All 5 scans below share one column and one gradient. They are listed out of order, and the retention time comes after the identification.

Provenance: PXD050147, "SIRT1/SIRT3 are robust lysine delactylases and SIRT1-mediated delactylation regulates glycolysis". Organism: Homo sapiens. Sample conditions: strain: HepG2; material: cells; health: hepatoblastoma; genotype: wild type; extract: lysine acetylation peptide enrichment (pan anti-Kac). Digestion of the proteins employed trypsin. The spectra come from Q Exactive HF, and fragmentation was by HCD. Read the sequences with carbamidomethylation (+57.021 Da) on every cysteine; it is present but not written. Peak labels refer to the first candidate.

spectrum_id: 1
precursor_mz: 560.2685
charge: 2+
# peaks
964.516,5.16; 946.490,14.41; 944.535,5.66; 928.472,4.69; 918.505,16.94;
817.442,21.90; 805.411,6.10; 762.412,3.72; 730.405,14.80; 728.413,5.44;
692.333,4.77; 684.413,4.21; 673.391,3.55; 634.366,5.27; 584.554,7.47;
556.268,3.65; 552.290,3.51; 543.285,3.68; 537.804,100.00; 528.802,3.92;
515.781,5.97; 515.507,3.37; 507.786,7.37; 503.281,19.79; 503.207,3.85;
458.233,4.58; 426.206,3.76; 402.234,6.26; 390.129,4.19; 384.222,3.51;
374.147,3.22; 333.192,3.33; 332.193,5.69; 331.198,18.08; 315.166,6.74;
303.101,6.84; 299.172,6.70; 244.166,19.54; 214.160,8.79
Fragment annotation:
- 244.17: y2 +PK
- 331.20: y3 +S
- 402.23: y4 +A
- 503.28: y5 +T
- 673.39: y6 +K[Acetyl]
- 730.41: y7 +G
- 817.44: y8 +S
- 946.49: y9 +E
- 303.10: b2 +[Acetyl]-ME
- 390.13: b3 +S
- 384.22: y4-H2O
- 928.47: y9-H2O
- 315.17: int. SGK[Acetyl]
Ranked matches:
1. [Acetyl]-MESGK[Acetyl]TASPK - fairly confident
Elution time: 25.4 minutes

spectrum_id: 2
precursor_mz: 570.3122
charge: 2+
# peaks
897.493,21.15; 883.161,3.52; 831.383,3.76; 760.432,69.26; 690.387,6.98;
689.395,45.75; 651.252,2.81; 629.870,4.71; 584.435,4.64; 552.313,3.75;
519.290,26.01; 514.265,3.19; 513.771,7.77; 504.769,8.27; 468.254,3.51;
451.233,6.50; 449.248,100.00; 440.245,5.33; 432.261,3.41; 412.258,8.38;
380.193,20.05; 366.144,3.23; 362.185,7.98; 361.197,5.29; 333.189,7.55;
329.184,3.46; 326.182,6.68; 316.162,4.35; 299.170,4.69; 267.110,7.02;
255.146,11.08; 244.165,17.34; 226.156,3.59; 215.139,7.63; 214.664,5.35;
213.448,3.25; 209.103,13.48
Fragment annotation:
- 333.19: y3 +ASR
- 432.26: y4 +V
- 519.29: y5 +S
- 689.40: y6 +K[Acetyl]
- 760.43: y7 +A
- 897.49: y8 +H
- 449.25: y8++
- 513.77: y9++ +E
- 380.19: b3 +LEH
- 451.23: b4 +A
- 316.16: y3-NH3
- 440.25: y8-H2O++
- 504.77: y9-H2O++
- 362.19: b3-H2O
- 215.14: a2
- 209.10: int. HA
- 267.11: int. EH
- 329.18: int. AK[Acetyl]S
Ranked matches:
1. LEHAK[Acetyl]SVASR - confident
Elution time: 9.8 minutes

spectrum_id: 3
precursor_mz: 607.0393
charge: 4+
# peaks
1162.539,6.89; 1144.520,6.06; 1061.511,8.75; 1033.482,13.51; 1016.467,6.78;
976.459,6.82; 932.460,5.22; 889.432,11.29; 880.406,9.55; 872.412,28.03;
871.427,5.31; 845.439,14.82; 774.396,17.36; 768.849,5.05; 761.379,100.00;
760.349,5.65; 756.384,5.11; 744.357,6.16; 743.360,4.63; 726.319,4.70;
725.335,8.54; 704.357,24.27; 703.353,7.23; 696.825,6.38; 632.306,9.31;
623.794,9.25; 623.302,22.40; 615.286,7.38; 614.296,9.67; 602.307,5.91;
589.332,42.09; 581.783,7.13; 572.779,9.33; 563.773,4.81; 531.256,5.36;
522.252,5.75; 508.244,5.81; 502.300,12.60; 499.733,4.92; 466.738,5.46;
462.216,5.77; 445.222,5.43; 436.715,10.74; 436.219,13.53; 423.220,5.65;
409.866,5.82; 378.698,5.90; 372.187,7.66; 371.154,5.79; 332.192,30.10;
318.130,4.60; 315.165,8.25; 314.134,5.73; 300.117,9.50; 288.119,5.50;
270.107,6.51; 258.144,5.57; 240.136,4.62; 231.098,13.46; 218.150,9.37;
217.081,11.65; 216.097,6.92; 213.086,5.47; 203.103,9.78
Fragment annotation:
- 218.15: y2 +AK
- 332.19: y3 +N
- 502.30: y4 +K[Acetyl]
- 589.33: y5 +S
- 704.36: y6 +D
- 761.38: y7 +G
- 889.43: y8 +Q
- 445.22: y8++
- 976.46: y9 +S
- 1033.48: y10 +G
- 258.14: b4++
- 602.31: b5 +S
- 703.35: b6 +T
- 774.40: b7 +A
- 845.44: b8 +A
- 423.22: b8++
- 932.46: b9 +S
- 466.74: b9++
- 1061.51: b10 +E
- 531.26: b10++
- 1162.54: b11 +T
- 581.78: b11++
- 632.31: b12++ +T
- 696.83: b13++ +E
- 725.34: b14++ +G
- 768.85: b15++ +S
- 760.35: b22+++
- 315.17: y3-NH3
- 743.36: y7-H2O
- 744.36: y7-NH3
- 372.19: y7-H2O++
- 871.43: y8-H2O
- 872.41: y8-NH3
- 436.22: y8-H2O++
- 436.72: y8-NH3++
- 1016.47: y10-NH3
- 508.24: y10-H2O++
- 1144.52: y11-H2O
- 756.38: b7-H2O
- 378.70: b7-H2O++
- 522.25: b10-H2O++
- 572.78: b11-H2O++
- 623.30: b12-H2O++
- 623.79: b12-NH3++
- 203.10: int. TT
- 213.09: int. ET-H2O
- 216.10: int. SQ
- 217.08: int. ES
- 231.10: int. ET
- 270.11: int. ASE-H2O
- 288.12: int. ASE
- 300.12: int. EST-H2O
- 318.13: int. EST
Ranked matches:
1. KKEESTAASETTEGSQGDSK[Acetyl]NAK - confident
Elution time: 7.4 minutes

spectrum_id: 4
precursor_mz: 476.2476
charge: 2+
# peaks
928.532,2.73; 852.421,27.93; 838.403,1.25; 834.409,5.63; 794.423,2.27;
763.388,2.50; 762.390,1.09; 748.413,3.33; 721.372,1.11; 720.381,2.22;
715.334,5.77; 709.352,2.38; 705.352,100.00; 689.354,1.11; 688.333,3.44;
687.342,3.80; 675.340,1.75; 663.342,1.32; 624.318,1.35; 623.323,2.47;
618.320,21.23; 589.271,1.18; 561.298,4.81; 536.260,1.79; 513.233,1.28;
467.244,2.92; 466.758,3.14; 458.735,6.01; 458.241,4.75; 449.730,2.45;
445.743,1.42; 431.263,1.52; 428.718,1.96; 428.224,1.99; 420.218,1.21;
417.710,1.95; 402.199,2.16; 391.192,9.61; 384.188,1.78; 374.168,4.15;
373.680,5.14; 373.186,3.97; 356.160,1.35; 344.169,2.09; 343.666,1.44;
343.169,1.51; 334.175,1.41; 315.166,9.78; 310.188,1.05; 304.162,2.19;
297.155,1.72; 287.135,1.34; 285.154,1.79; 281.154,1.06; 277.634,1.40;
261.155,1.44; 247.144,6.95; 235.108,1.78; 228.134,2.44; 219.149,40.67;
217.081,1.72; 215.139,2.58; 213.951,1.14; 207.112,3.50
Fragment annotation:
- 304.16: y2 +ER
- 618.32: y5 +GK[Acetyl]S
- 705.35: y6 +S
- 852.42: y7 +F
- 247.14: b2 +VF
- 334.18: b3 +S
- 391.19: b4 +G
- 561.30: b5 +K[Acetyl]
- 281.15: b5++
- 287.14: y2-NH3
- 374.17: y3-NH3
- 687.34: y6-H2O
- 688.33: y6-NH3
- 344.17: y6-H2O++
- 834.41: y7-H2O
- 417.71: y7-H2O++
- 373.19: b4-H2O
- 219.15: a2
- 467.24: precursor-H2O++
- 207.11: int. FS-CO
- 217.08: int. SE
- 228.13: int. GK[Acetyl]
- 235.11: int. FS
- 297.16: int. SGK[Acetyl]-H2O
- 315.17: int. SGK[Acetyl]
- 402.20: int. SGK[Acetyl]S
Ranked matches:
1. VFSGK[Acetyl]SER - confident
Elution time: 11.6 minutes

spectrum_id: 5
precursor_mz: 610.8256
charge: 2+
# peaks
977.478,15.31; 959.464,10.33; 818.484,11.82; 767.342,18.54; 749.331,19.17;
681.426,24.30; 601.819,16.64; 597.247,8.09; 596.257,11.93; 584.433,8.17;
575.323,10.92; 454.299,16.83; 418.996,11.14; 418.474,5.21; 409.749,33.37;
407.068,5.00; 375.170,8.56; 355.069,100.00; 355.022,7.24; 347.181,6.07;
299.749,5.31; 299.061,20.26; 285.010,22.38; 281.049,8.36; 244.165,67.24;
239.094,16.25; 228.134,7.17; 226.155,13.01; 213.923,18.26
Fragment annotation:
- 244.17: y2 +PK
- 454.30: y4 +PL
- 681.43: y6 +GK[Acetyl]
- 818.48: y7 +H
- 409.75: y7++
- 597.25: b5
- 767.34: b6 +K[Acetyl]
- 977.48: b8 +PL
- 226.16: y2-H2O
- 749.33: b6-H2O
- 959.46: b8-H2O
- 375.17: a3
- 601.82: precursor-H2O++
- 228.13: int. GK[Acetyl]
Ranked matches:
1. ESWHGK[Acetyl]PLPK - confident
Elution time: 35.7 minutes